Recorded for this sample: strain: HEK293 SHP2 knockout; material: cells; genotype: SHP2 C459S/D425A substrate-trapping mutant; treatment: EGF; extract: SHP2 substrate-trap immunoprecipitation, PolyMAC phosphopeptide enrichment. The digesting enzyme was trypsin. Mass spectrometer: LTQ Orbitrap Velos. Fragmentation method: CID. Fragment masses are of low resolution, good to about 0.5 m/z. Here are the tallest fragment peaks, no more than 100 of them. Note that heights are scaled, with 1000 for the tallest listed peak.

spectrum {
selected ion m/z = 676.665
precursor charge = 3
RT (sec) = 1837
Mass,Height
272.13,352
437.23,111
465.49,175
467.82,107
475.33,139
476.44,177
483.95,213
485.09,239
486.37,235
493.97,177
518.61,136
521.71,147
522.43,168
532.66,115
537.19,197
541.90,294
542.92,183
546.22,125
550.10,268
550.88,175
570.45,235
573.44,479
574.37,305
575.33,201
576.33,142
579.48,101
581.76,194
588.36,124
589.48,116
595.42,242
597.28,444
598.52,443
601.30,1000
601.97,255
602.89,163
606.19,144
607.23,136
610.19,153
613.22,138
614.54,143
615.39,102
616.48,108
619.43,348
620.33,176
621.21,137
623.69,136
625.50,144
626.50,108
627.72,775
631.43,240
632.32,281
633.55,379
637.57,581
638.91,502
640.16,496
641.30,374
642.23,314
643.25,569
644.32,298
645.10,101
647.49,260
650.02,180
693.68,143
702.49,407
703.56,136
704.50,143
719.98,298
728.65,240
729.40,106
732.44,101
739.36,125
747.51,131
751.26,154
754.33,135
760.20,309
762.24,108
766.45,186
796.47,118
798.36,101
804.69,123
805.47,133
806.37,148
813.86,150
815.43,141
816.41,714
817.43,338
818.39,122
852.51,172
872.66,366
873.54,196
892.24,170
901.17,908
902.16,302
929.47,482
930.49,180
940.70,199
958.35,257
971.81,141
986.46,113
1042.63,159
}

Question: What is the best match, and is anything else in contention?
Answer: LNGPQDHSHLLY[Phospho]STIPR (confidence 99%)

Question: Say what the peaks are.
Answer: y2 272.13; y4 486.37; b9^2 493.97; y8^2 521.71; y5 573.44; y15^3 601.30; y11^2 702.49; b12^2 728.65; y12^2 760.20; b7 762.24; y6 816.41; y6 M+1 817.43; y14^2 872.66; y15^2 901.17; y7 929.47; y7 M+1 930.49; b9 986.46; y8 1042.63

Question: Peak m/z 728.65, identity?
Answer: The ion b12^2 gives the peak at m/z 728.65; it corresponds to the first 12 residues (LNGPQDHSHLLY), charge 2+.

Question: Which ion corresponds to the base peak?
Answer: The ion at m/z 601.30 is y15^3, corresponding to the last 15 residues (GPQDHSHLLYSTIPR), charge 3+.

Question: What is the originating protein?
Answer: Catenin delta-1 (CTNND1, O60716), residues 85 to 101.